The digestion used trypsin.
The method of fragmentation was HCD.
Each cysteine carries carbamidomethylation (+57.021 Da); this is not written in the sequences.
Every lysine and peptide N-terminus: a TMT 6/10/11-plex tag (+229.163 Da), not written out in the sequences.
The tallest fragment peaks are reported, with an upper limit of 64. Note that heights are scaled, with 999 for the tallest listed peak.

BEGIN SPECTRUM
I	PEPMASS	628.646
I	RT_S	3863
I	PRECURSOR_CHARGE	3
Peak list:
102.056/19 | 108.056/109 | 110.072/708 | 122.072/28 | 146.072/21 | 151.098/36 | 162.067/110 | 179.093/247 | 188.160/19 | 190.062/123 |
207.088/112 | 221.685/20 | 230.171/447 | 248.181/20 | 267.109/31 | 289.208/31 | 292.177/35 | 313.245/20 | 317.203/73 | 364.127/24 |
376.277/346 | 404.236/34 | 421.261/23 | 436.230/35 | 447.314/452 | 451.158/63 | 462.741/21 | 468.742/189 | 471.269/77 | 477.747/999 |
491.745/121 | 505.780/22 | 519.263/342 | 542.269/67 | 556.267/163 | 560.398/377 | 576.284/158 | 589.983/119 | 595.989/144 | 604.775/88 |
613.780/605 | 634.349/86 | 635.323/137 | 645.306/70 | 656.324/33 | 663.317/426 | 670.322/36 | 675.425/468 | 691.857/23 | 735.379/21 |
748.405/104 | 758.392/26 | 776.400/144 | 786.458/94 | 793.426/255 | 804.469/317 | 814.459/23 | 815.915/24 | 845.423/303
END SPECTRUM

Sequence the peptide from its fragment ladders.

The precursor at m/z 628.646, charge 3+, has a neutral mass of 1882.916 Da.

y series | from C-terminus | start H2O + H+ (19.018):
y1 376.277: +357.259 = K(+229.16)
y2 447.314: +71.037 = A
y3 560.398: +113.084 = L/I
y4 675.425: +115.027 = D
y5 804.469: +129.044 = E
What remains between the final y ion and the whole peptide (MH+)? 1079.45 = an open gap

Beginning at a proton (1.007), read the b ions from the N-terminus:
b1 317.203: +316.196 = S with the terminal +229.16
b2 404.236: +87.033 = S
b3 519.263: +115.027 = D
b4 576.284: +57.021 = G
b5 663.317: +87.033 = S
b6 776.400: +113.083 = L/I

The complement of y 804.469 lies 304.06 from b 776.400: an open gap

Putting the steps together: SSDGSL[gap 304.06]EDLAK. This is not a full sequence. Mass does not tell L from I, so L stands for either.

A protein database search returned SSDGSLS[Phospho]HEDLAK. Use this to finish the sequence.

304.06 = S[Phospho]H (calculated 304.057)
Peptide mass: 1882.908 Da (calculated).

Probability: 99%
Peak identities: Imm-E (102.056), Imm-H (110.072), whole tag (230.171), HE internal (267.109), a1 (289.208), b1 (317.203), y1 (376.277), b2 (404.236), y2 (447.314), y6++ (471.269), b8-H3PO4++ (491.745), y7-H3PO4++ (505.780), b3 (519.263), b9-H3PO4++ (556.267), y3 (560.398), b4 (576.284), precursor-H3PO4+++ (595.989), b10-H3PO4++ (613.780), y10-H3PO4++ (634.349), a5 (635.323), b5-H2O (645.306), b5 (663.317), b11-H3PO4++ (670.322), y4 (675.425), y11-H3PO4++ (691.857), y12-H3PO4++ (735.379), a6 (748.405), b6-H2O (758.392), b6 (776.400), y5-H2O (786.458), y5 (804.469), b7-H3PO4 (845.423)